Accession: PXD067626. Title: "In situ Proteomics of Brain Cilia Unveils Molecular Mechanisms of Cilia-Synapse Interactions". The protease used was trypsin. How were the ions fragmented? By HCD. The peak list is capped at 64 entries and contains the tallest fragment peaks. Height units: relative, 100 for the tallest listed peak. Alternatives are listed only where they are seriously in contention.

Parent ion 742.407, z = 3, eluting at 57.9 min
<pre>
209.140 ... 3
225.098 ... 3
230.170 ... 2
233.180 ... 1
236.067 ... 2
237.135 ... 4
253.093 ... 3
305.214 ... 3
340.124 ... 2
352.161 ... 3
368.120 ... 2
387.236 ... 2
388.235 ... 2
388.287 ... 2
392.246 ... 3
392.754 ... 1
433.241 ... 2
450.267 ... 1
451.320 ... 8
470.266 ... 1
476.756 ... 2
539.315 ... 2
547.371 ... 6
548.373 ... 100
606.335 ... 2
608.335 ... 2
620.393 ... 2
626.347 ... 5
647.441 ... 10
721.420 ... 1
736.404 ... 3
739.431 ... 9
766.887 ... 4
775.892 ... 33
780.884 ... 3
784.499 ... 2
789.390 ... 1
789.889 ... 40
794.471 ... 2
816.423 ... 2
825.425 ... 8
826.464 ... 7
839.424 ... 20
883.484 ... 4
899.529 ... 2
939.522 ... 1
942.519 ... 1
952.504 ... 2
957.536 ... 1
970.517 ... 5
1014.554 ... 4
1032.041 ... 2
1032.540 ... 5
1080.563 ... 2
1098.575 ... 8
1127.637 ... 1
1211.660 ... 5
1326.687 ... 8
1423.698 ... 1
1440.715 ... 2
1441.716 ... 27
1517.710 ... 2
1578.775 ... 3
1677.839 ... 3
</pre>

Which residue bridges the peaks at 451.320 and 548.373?
Between the peaks lies a gap of 97.053, matching proline (P), for which the residue mass is 97.053.

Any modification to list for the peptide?
Yes, the following: a TMTpro tag on the N-terminus and a TMTpro tag on K15.

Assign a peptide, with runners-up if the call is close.
- [+304.2071]-SFSLSGSQIDDHVPK[+304.2071], probability 99%

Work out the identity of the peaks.
y1 (451.320), y2 (548.373), y3 (647.441), y4 (784.499), y4 2+ (392.754), y5 (899.529), y5 2+ (450.267), y6 (1014.554), y7 (1127.637), b1 (392.246), b2 (539.315), b3 (626.347), b4 (739.431), b5 (826.464), b6 (883.484), b7 (970.517), b8 (1098.575), b9 (1211.660), b10 (1326.687), b11 (1441.716), b12 (1578.775), b12 2+ (789.889), b13 (1677.839), b13 2+ (839.424), b3-H2O (608.335), b4-H2O (721.420), b7-H2O (952.504), b8-H2O (1080.563), b11-H2O (1423.698), b12-H2O 2+ (780.884), a7 (942.519), parent-H2O 3+ (736.404), internal-HV-CO (209.140), internal-DH-CO (225.098), internal-HV (237.135), internal-DH (253.093), internal-DHV (352.161), internal-DDH (368.120), cleaved tag (305.214)

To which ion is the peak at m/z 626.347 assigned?
The peak at m/z 626.347 is assigned to b3, which represents the first 3 residues (SFS), charge 1+.